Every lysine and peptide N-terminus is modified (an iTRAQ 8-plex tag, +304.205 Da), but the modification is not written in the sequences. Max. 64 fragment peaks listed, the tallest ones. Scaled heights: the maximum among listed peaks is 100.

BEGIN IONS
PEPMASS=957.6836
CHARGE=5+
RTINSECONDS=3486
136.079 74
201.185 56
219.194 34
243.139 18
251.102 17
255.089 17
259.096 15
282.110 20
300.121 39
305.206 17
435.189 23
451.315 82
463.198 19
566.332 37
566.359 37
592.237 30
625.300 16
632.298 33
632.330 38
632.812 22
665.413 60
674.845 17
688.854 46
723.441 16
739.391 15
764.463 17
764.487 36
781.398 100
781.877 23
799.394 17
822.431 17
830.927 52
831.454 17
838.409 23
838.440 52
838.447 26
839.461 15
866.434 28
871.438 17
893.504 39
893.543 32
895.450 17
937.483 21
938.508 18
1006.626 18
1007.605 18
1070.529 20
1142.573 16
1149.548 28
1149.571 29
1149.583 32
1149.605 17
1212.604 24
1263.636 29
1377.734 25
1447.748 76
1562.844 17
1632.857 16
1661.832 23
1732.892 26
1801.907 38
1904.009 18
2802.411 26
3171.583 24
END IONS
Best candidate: FRN(+0.98)DVPDGGLANVAATVMNLHGFVAPSDYETTLIEVVDK
ID confidence: leaning
Not ruled out: FR(+0.98)NDVPDGGLANVAATVMNLHGFVAPSDYETTLIEVVDK (doubtful)
Positional isomers that this scan does not fully resolve.
Assignments (top candidate): b12++ at 781.398, y1+ at 451.315, b11+ at 1447.748, y3+ at 665.413, b13++ at 830.927, b4+ at 838.440, b10++ at 688.854, int PSD at 300.121, y4+ at 764.487, b7+ at 1149.583, b9+ at 1263.636, b28+ at 3171.583, int PSD-H2O at 282.110, y6+ at 1006.626, b16+ at 1904.009, y26++ at 1562.844, b13-NH3++ at 822.431

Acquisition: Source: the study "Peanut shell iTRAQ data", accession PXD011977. Organism(s): Arachis hypogaea. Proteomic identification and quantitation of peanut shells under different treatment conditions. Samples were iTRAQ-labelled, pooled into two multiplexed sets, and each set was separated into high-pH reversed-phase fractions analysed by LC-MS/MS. Sample conditions: run type: fraction series; material: shell; extract: high-pH reversed-phase peptide fraction; itraq channels: mixed treatment conditions. Digestion protease: trypsin. Instrument of acquisition: TripleTOF 5600.